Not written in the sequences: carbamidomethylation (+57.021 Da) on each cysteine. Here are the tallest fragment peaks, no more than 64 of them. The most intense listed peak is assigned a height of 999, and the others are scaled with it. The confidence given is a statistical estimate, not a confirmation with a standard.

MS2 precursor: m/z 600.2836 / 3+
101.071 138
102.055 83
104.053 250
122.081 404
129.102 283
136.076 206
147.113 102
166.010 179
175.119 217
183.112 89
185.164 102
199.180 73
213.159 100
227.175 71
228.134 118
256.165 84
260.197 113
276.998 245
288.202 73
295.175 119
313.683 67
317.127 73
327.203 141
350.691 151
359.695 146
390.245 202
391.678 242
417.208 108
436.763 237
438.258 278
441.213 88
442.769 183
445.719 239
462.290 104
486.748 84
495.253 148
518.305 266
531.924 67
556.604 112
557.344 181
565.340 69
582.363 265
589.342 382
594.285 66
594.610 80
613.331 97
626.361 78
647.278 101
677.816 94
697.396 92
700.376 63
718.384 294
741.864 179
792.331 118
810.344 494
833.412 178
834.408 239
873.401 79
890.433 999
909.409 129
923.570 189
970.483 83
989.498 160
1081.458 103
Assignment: MGQKDSYVGDEAQSKR
Confidence: 99%
Molecular formula: C73H119N23O28S
Calculated monoisotopic mass: 1797.8316 Da
Error: -1.4 ppm
Explained intensity: 58%
Observed mass: 1797.829 Da
Residues whose order the peaks leave open: G2-Q3, D5-S6, S14-K15
What each peak is: 175.119 = y1, 390.245 = y3, 518.305 = y4, 589.342 = y5, 295.175 = y5^2, 718.384 = y6, 359.695 = y6^2, 833.412 = y7, 417.208 = y7^2, 890.433 = y8, 445.719 = y8^2, 989.498 = y9, 495.253 = y9^2, 677.816 = y12^2, 741.864 = y13^2, 834.408 = y15^2, 556.604 = y15^3, 317.127 = b3, 647.278 = b6, 810.344 = b7, 909.409 = b8, 1081.458 = b10, 700.376 = y6-18, 350.691 = y6-18^2, 873.401 = y8-17, 792.331 = b7-18, 594.285 = prec-18^3, 594.610 = prec-17^3, 101.071 = imm. Q, 102.055 = imm. E, 104.053 = imm. M, 136.076 = imm. Y

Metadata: Source organism: Homo sapiens. Conditions of this sample: run type: fraction series; material: ureter tissue; clinical group: healthy; extract: whole tissue protein extract, OFFGel isoelectric focusing prefractionation, tryptic digest; method: Q Exactive, 120 min reversed-phase gradient, DDA; fraction: OFFGel fraction 4. The technique used to fragment the peptides was HCD.